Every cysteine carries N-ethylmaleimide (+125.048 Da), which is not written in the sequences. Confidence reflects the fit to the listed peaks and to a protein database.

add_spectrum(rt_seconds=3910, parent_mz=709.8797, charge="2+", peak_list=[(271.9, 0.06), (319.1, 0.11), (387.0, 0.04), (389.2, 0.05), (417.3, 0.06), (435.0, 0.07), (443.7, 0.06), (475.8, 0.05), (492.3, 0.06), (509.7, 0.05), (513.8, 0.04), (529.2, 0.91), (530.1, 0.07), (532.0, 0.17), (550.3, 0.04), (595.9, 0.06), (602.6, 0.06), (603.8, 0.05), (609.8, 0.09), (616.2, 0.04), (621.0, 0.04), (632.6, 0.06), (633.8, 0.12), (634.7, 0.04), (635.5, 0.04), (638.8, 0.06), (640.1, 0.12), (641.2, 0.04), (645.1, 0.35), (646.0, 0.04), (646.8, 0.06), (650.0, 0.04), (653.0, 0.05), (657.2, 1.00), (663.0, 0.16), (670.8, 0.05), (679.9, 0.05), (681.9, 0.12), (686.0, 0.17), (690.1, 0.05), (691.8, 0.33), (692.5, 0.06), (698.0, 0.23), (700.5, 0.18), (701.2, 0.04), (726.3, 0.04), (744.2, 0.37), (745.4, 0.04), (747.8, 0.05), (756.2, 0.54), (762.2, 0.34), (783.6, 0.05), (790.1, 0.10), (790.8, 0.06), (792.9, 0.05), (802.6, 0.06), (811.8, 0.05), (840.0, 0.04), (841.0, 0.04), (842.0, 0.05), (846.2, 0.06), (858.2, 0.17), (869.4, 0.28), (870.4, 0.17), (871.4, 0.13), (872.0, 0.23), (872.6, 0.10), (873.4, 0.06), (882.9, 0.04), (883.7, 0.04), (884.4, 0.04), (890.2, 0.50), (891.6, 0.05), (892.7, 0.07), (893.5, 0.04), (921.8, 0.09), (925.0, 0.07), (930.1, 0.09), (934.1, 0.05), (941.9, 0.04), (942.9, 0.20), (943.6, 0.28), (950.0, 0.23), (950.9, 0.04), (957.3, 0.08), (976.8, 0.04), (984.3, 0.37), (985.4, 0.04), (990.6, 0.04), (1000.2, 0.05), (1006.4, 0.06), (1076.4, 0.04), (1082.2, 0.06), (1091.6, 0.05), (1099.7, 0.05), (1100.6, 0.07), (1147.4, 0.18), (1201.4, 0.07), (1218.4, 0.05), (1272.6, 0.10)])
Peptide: EAAYDLVQPLTAK 99%
Mods: none; Formula: C64H103N15O21; Monoisotopic mass: 1417.7453 Da; Precursor mass error: -0.3 ppm; Matched intensity: 51%; Bonds covered: 8 of 12; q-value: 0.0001; Neutral mass: 1417.745 Da; Order not fixed by the main ion series: E1-A2, P9-L10, T11-K13
Marked peaks:
y3 319.1
y5 529.2
y6 657.2
y7 756.2
y8 869.4
y9 984.3
y10 1147.4
y11^2+ 609.8
b3 271.9
b4 435.0
b6 663.0
b7 762.2
b8 890.2
b5-18 532.0
b7-18 744.2
b6-18 or y12^2+ 645.1
b12 or y12-17 1272.6
precursor-18^2+ 700.5
y5 13C 530.1
y8 13C 870.4
y9 13C 985.4

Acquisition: The protease used was trypsin. Instrument used: Orbitrap Fusion Lumos. Fragmentation used: CID. Fragment tolerance: 0.5 m/z.